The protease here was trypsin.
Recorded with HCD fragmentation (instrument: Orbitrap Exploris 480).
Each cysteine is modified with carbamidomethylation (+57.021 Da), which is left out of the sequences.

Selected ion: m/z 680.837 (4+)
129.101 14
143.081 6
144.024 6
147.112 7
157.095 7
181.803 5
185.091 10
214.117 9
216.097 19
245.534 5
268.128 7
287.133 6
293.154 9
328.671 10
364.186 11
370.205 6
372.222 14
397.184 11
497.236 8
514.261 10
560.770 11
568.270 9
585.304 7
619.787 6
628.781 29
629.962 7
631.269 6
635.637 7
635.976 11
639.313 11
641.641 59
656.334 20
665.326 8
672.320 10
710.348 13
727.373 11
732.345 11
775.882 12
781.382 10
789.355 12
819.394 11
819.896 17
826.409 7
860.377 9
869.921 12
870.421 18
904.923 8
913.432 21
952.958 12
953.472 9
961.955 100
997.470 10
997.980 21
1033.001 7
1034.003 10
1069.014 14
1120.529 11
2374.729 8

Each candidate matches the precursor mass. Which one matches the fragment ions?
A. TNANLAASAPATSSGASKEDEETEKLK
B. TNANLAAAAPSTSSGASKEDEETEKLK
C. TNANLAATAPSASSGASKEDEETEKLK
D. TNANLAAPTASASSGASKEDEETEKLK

Answer: B
Ion matches (b and y): 12 for A, 18 for B, 11 for C and 11 for D.

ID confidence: very strong, 98%
Marked peaks: 147.112 y1, 1120.529 y9, 560.770 y9^2+, 775.882 y14^2+, 819.394 y15^2+, 869.921 y16^2+, 913.432 y17^2+, 961.955 y18^2+, 641.641 y18^3+, 997.470 y19^2+, 665.326 y19^3+, 1033.001 y20^2+, 216.097 b2, 287.133 b3, 514.261 b5, 585.304 b6, 656.334 b7, 727.373 b8, 129.101 y1-18, 904.923 y17-17^2+, 952.958 y18-18^2+, 497.236 b5-17, 568.270 b6-17, 639.313 b7-17, 710.348 b8-17, 781.382 b9-17, 143.081 internal AA, 157.095 internal PS-28, 185.091 internal PS, 214.117 internal AAA, 370.205 internal ANLA, 819.896 y15^2+ 13C, 870.421 y16^2+ 13C, 997.980 y19^2+ 13C